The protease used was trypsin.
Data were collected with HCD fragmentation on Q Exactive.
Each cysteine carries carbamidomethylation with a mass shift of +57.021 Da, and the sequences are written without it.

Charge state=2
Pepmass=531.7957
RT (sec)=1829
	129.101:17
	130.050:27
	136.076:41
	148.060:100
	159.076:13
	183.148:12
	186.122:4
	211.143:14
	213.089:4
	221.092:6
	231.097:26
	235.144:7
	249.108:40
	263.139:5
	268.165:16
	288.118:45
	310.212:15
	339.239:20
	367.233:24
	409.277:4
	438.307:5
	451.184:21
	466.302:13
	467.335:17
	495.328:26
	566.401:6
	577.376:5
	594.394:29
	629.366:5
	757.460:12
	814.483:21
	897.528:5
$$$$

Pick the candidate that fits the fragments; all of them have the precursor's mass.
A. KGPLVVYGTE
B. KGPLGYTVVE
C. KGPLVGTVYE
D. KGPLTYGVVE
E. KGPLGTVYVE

Selected: A, KGPLVVYGTE. For the b and y ions, the match counts are 7 for A, 2 for B, 3 for C, 2 for D and 2 for E.

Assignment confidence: 99%
Ion assignments: 148.060 (y1), 249.108 (y2), 186.122 (b2), 495.328 (b5), 594.394 (b6), 757.460 (b7), 814.483 (b8), 130.050 (y1-H2O), 231.097 (y2-H2O), 288.118 (y3-H2O), 451.184 (y4-H2O), 577.376 (b6-NH3), 467.335 (a5), 566.401 (a6), 159.076 (internal GT), 183.148 (internal PL-CO), 211.143 (internal PL), 221.092 (internal YG), 235.144 (internal VY-CO), 263.139 (internal VY), 268.165 (internal GPL), 310.212 (internal PLV), 367.233 (internal GPLV), 629.366 (internal PLVVYG), 136.076 (Imm-Y)